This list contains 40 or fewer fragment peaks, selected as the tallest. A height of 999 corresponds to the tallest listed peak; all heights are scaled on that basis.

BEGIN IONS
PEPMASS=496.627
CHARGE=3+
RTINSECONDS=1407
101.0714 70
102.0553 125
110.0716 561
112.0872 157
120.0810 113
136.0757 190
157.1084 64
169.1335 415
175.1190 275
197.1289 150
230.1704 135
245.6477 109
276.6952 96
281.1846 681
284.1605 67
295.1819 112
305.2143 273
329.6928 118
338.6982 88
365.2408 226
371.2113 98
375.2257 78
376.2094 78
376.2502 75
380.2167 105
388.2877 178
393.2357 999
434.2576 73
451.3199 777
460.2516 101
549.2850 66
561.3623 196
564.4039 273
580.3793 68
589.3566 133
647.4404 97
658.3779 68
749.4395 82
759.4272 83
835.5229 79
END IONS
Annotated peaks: 110.0716 = H immonium, 112.0872 = R-NH3 immonium, 120.0810 = b2-NH3++, 169.1335 = PV-CO internal, 197.1289 = PV internal, 245.6477 = b4++, 284.1605 = PVS internal, 295.1819 = b5++, 305.2143 = whole tag, 329.6928 = b6-H2O++, 338.6982 = b6++, 365.2408 = a3, 375.2257 = b3-H2O, 376.2094 = b3-NH3, 380.2167 = b7-H2O++, 393.2357 = b3, 451.3199 = y1, 561.3623 = a5, 564.4039 = y2, 589.3566 = b5, 647.4404 = y3-CH4SO, 658.3779 = b6-H2O, 759.4272 = b7-H2O, 835.5229 = y5-CH4SO
Leading candidate: RVHPVSTM(+15.99)IK(+304.21)
Estimated confidence: near certain, 99%
Runners-up: n/a
Modified residues: oxidation on M8 and a TMTpro tag on K10
Formula: C59[13C]7H115N17[15N]2O17S
Bonds covered: 6 of 9
Protein match: L-lactate dehydrogenase A chain (LDHA, P00338)
Location: 269-278
Taxon: Homo sapiens
Neutral mass: 1486.859 Da

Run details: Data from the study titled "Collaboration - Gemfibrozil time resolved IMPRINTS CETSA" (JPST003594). Sample origin: Homo sapiens. Sample conditions: strain: PC3; fraction: 12. The enzyme used for digestion was trypsin. The instrument was Q Exactive, and the fragmentation method was HCD.